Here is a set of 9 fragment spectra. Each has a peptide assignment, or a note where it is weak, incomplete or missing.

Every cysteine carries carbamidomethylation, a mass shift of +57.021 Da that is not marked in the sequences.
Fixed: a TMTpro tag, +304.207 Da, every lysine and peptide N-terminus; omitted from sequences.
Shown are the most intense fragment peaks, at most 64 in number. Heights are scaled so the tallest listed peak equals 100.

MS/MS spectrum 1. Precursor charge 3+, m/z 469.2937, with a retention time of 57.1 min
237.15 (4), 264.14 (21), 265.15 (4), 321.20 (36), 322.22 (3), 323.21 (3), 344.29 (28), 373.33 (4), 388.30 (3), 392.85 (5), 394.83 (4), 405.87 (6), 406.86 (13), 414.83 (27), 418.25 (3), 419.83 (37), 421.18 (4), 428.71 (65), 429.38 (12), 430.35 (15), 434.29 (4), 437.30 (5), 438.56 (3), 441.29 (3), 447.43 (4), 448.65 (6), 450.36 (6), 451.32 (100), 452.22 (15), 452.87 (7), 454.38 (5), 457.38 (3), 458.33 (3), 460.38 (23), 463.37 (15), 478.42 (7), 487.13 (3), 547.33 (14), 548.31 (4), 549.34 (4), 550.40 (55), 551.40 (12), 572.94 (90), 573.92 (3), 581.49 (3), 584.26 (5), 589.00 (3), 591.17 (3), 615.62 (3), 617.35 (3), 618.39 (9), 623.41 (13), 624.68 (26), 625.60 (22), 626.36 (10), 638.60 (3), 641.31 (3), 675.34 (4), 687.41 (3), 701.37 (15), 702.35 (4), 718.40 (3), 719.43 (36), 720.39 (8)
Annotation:
451.32,y1 +K
550.40,y2 +V
687.41,y3 +H
344.29,y3++
430.35,y5++ +AT
418.25,b1 +I
547.33,b2 +E
618.39,b3 +A
719.43,b4 +T
428.71,b5++ +H
419.83,b5-H2O++
463.37,prec-H2O+++
452.22,y1 isotope
548.31,b2 isotope
551.40,y2 isotope
720.39,b4 isotope
First choice: IEATHVK - 0.99
Modifications: only the fixed ones
Calculated mass: 1404.8586 Da

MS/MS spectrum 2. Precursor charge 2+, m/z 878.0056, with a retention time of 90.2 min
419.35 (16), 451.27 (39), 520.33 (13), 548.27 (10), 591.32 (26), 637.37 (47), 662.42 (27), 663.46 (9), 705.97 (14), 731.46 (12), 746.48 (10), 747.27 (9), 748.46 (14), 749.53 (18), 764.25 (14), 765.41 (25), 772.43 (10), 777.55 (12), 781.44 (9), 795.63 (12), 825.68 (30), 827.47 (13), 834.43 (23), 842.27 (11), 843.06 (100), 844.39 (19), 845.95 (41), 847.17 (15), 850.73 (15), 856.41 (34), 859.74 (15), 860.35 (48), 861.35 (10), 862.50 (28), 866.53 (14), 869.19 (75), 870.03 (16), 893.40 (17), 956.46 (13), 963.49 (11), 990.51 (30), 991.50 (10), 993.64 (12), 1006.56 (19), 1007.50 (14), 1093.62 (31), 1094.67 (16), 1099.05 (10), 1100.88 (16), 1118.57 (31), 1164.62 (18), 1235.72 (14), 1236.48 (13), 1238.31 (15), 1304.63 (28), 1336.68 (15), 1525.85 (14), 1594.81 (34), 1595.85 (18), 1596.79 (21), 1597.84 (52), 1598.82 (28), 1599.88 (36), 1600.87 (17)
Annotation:
451.27,y1 +K
637.37,y2 +W
765.41,y3 +Q
893.40,y4 +Q
1006.56,y5 +L
1093.62,y6 +S
1164.62,y7 +A
1235.72,y8 +A
1336.68,y9 +T
419.35,b1 +N
520.33,b2 +T
591.32,b3 +A
662.42,b4 +A
862.50,b6 +SL
990.51,b7 +Q
1118.57,b8 +Q
1304.63,b9 +W
731.46,b5-H2O
844.39,b6-H2O
834.43,a6
869.19,prec-H2O++
663.46,b4 isotope
991.50,b7 isotope
1007.50,y5 isotope
1094.67,y6 isotope
First choice: NTAASLQQWK - 0.99
Modifications: only the fixed ones
Calculated mass: 1753.9972 Da

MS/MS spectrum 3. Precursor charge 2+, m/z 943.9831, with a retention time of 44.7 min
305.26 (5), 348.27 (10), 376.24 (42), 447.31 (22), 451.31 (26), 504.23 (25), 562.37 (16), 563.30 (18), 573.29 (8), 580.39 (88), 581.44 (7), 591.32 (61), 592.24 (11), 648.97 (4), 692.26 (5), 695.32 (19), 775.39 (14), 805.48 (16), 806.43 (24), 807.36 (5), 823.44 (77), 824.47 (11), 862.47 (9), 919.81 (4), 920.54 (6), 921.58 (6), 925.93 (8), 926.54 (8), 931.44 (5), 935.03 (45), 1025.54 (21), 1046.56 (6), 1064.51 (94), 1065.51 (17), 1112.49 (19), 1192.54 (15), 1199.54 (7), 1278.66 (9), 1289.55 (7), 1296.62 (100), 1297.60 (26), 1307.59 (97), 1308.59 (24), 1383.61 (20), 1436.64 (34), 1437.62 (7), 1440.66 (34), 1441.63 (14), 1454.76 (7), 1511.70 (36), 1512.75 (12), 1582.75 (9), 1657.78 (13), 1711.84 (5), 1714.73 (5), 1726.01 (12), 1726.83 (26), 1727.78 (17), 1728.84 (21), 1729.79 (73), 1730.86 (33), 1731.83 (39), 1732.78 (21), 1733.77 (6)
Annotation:
451.31,y1 +K
580.39,y2 +E
695.32,y3 +D
823.44,y4 +Q
1025.54,y6 +SD
1112.49,y7 +S
1199.54,y8 +S
1296.62,y9 +P
648.97,y9++
1383.61,y10 +S
692.26,y10++
1440.66,y11 +G
1511.70,y12 +A
376.24,b1 +A
447.31,b2 +A
504.23,b3 +G
591.32,b4 +S
775.39,b6 +PS
862.47,b7 +S
1064.51,b9 +SD
1192.54,b10 +Q
1307.59,b11 +D
1436.64,b12 +E
562.37,y2-H2O
805.48,y4-H2O
806.43,y4-NH3
920.54,y5-H2O
1278.66,y9-H2O
573.29,b4-H2O
931.44,b8-H2O
1046.56,b9-H2O
1289.55,b11-H2O
348.27,a1
563.30,a4 or y2-NH3
935.03,prec-H2O++
581.44,y2 isotope
592.24,b4 isotope
807.36,y4-NH3 isotope
824.47,y4 isotope
1065.51,b9 isotope
1297.60,y9 isotope
1308.59,b11 isotope
1437.62,b12 isotope
1441.63,y11 isotope
1512.75,y12 isotope
First choice: AAGSPSSSDQDEK - 0.99
Modifications: only the fixed ones
Calculated mass: 1885.9514 Da

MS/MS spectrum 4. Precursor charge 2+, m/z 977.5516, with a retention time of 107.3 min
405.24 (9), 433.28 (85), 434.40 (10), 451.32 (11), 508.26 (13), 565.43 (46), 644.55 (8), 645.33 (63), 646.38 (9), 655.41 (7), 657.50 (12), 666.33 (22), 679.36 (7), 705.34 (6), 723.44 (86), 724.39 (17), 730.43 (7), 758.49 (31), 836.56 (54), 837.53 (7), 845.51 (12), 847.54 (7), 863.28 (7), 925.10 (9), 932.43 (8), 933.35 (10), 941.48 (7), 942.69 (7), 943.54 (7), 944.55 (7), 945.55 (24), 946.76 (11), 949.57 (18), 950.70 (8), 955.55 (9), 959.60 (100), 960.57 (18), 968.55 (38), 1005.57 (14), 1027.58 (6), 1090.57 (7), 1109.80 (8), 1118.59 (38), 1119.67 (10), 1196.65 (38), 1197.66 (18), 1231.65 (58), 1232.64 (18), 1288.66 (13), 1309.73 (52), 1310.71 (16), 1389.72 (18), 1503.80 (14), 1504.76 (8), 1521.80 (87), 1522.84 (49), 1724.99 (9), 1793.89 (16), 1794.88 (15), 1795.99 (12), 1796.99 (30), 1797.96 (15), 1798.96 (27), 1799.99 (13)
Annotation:
451.32,y1 +K
508.26,y2 +G
565.43,y3 +G
666.33,y4 +T
723.44,y5 +G
836.56,y6 +L
949.57,y7 +I
1109.80,y8 +C
1196.65,y9 +S
1309.73,y10 +I
655.41,y10++
1521.80,y12 +PD
433.28,b1 +Q
645.33,b3 +PD
758.49,b4 +I
845.51,b5 +S
1005.57,b6 +C
1118.59,b7 +I
1231.65,b8 +L
1288.66,b9 +G
1389.72,b10 +T
1503.80,b12 +GG
705.34,y5-H2O
405.24,a1
730.43,a4
1090.57,a7
968.55,prec-H2O++
434.40,b1 isotope
646.38,b3 isotope
724.39,y5 isotope
837.53,y6 isotope
950.70,y7 isotope
1119.67,b7 isotope
1197.66,y9 isotope
1232.64,b8 isotope
1310.71,y10 isotope
1522.84,y12 isotope
First choice: QPDISCILGTGGK - 0.99
Modifications: only the fixed ones
Calculated mass: 1953.0850 Da

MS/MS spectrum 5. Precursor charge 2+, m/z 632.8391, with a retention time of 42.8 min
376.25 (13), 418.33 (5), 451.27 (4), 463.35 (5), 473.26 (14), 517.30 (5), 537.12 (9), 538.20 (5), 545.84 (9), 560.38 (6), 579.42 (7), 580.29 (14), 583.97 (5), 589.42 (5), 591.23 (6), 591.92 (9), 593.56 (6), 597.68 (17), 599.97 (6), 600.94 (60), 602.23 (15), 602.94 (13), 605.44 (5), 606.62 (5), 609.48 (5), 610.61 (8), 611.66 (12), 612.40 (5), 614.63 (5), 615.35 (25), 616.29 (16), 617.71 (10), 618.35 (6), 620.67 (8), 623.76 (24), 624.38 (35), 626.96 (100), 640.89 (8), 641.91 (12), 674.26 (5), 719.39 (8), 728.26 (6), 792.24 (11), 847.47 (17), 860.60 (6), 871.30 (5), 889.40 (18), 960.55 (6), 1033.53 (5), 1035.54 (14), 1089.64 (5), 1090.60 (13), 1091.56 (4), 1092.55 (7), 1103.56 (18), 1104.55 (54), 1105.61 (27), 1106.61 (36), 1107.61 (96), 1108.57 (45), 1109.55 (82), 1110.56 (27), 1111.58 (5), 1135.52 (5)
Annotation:
418.33,y3 +WGR
674.26,y5 +QQ
889.40,y7 +SQ
376.25,b1 +A
463.35,b2 +S
591.23,b3 +Q
719.39,b4 +Q
847.47,b5 +Q
1033.53,b6 +W
1090.60,b7 +G
871.30,y7-H2O
623.76,prec-H2O++
1091.56,b7 isotope
First choice: ASQQQWGR - 0.90
Modifications: only the fixed ones
Calculated mass: 1263.6645 Da

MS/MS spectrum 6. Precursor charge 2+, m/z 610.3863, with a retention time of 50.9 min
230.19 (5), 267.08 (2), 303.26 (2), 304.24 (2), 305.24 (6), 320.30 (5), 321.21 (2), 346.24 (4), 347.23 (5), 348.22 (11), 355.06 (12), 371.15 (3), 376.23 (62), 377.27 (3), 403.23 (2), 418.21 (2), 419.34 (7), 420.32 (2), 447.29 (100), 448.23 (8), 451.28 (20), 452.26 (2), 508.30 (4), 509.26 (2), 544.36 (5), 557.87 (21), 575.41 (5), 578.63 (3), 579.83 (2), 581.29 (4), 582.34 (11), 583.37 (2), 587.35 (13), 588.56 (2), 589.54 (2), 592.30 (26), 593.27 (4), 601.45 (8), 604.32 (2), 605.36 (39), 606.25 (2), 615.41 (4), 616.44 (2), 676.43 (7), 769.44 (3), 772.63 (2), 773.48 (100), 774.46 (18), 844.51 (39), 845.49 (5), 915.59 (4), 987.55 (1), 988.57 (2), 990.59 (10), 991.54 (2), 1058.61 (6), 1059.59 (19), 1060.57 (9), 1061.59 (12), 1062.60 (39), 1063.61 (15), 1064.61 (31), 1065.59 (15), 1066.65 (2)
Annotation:
451.28,y1 +K
508.30,y2 +G
605.36,y3 +P
676.43,y4 +A
773.48,y5 +P
844.51,y6 +A
376.23,b1 +A
447.29,b2 +A
544.36,b3 +P
615.41,b4 +A
769.44,b6 +PG
348.22,a1
419.34,a2
587.35,y3-H2O or a4
601.45,prec-H2O++
377.27,b1 isotope
448.23,b2 isotope
452.26,y1 isotope
509.26,y2 isotope
606.25,y3 isotope
616.44,b4 isotope
774.46,y5 isotope
845.49,y6 isotope
First choice: AAPAPGK - 0.99
Modifications: only the fixed ones
Calculated mass: 1218.7582 Da

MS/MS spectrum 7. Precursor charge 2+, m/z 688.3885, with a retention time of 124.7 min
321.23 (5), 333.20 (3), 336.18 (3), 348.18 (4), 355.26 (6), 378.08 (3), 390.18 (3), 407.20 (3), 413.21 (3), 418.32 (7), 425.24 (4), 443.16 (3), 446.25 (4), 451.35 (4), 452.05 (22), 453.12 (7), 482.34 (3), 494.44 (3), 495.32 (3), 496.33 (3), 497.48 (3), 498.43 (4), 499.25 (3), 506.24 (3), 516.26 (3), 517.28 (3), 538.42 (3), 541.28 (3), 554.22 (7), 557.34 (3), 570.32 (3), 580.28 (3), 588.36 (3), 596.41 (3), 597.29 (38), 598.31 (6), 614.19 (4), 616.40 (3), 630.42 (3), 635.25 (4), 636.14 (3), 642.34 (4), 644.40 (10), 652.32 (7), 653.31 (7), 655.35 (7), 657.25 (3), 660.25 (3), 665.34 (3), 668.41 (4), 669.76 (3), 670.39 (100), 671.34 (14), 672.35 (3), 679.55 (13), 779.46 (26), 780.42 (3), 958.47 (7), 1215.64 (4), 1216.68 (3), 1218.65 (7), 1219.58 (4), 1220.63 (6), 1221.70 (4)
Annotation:
597.29,y5
958.47,y8 +VFD
418.32,b1 +I
779.46,b4 +VFD
452.05,y3-NH3
580.28,y5-NH3
679.55,prec-H2O++
453.12,y3-NH3 isotope
598.31,y5 isotope
780.42,b4 isotope
First choice: IVFDAGFFR - 0.80 / something unlisted - 0.20

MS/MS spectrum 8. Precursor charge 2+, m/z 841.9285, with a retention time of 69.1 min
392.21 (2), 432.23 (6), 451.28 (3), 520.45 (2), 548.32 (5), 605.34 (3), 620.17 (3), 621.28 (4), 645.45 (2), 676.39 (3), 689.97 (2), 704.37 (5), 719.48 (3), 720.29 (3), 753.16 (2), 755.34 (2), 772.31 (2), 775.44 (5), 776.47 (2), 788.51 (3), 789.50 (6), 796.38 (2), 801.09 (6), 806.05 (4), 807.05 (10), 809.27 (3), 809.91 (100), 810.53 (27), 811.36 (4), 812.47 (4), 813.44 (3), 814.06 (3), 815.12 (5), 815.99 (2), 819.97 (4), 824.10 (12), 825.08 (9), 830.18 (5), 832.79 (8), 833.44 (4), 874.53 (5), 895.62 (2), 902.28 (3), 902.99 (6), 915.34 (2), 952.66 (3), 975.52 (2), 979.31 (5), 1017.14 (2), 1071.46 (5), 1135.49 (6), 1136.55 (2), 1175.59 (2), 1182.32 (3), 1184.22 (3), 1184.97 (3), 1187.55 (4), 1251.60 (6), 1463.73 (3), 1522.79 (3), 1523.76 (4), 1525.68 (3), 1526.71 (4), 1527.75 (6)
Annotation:
432.23,y3 +PCR
809.27,y6 +TM(ox)E
979.31,y8 +AV
1135.49,y10 +GV
392.21,b1 +S
548.32,b3 +GV
605.34,b4 +G
704.37,b5 +V
775.44,b6 +A
874.53,b7 +V
975.52,b8 +T
1251.60,b10 +M(ox)E
520.45,a3
676.39,a5
776.47,b6 isotope
1136.55,y10 isotope
First choice: SGVGVAVTM(ox)EPCR - 0.90
Modifications: oxidation on M9
Calculated mass: 1681.8452 Da

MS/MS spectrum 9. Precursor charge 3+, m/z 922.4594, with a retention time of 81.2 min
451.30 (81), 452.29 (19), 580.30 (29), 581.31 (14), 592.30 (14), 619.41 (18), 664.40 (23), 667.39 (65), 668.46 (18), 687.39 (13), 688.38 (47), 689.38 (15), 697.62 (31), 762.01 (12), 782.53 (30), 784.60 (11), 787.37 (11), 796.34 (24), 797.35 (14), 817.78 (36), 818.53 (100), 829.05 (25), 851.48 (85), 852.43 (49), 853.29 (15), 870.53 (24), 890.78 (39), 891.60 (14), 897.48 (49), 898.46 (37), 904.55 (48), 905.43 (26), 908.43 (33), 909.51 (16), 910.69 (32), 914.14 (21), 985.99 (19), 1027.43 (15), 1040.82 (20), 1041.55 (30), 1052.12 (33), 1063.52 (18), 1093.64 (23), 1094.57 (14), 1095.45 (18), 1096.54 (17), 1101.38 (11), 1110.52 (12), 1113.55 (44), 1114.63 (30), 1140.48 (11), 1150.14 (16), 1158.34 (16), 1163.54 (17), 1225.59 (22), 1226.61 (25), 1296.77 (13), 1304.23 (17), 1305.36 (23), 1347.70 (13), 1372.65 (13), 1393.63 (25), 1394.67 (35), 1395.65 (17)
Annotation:
451.30,y1 +K
580.30,y2 +E
667.39,y3 +S
796.34,y4 +E
897.48,y5 +T
1113.55,y7 +SE
1372.65,y10 +STA
688.38,b5
851.48,b6 +Y
908.43,b7 +G
1393.63,b12
697.62,b12++
870.53,b16++
1093.64,b20++
1158.34,b21++ +E
782.53,b14-H2O++
452.29,y1 isotope
581.31,y2 isotope
668.46,y3 isotope
689.38,b5 isotope
797.35,y4 isotope
852.43,b6 isotope
898.46,y5 isotope
909.51,b7 isotope
1114.63,y7 isotope
First choice: TGGPAYGPSSDVSTASETESEK - 0.90
Modifications: only the fixed ones
Calculated mass: 2764.3536 Da

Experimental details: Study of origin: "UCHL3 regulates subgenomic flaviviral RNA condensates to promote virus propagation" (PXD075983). Source organism: Homo sapiens. The sample: strain: HEK293; material: streptavidin pulldown of cell lysate; extract: biotinylated proteins (BASU proximity labelling, streptavidin enrichment); mixed conditions: ZIKV sfRNA-BoxB or control RNA motif, Zika virus or mock infection. Proteolytic enzyme: trypsin. Mass spectrometer Q Exactive HF, fragmentation CID. Fragment m/z values are accurate only to about 0.5.